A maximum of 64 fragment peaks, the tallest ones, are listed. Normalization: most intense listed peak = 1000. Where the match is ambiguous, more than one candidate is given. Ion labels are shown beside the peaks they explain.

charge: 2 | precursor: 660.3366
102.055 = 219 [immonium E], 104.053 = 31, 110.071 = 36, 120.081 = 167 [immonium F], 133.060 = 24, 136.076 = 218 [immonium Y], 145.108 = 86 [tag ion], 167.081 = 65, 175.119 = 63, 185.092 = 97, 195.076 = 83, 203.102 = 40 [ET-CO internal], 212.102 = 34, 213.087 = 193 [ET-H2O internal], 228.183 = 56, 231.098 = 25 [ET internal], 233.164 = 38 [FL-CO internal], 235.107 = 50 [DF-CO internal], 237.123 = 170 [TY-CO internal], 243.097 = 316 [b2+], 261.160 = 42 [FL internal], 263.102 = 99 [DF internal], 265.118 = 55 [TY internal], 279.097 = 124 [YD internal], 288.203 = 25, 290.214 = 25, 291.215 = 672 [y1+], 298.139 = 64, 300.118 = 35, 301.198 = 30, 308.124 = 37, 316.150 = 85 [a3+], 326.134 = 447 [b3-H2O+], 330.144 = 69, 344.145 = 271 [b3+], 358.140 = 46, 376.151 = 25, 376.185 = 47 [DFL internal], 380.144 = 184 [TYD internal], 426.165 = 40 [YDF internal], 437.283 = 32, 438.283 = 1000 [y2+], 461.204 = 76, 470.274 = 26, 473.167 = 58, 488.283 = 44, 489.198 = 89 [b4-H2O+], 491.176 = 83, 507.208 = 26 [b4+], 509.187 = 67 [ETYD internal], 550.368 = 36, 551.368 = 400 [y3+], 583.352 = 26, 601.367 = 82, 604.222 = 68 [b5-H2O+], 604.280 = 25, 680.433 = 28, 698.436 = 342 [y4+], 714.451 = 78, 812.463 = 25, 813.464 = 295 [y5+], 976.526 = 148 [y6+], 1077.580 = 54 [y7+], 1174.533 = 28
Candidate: [Acetyl]-AETYDFLFK[iTRAQ4plex]
Reliability: 99%
Modified residues: acetylation on the N-terminus and an iTRAQ 4-plex tag on K9 | Elemental formula: C61[13C]3H90N11[15N]O18 | Error: +1.5 ppm | Backbone bonds with an ion: 7 of 8 | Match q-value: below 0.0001 | From protein: Ras-related protein Rab-4B (Rab4b, Q91ZR1) | Species: Mus musculus | Observed mass: 1318.659 Da

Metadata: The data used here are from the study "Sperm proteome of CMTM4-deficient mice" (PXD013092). The sample was sourced from Mus musculus. Conditions of this sample: material: sperm; itraq mix: Cmtm4 knockout and wild type. The peptides result from digestion with trypsin. The spectra were recorded on Q Exactive.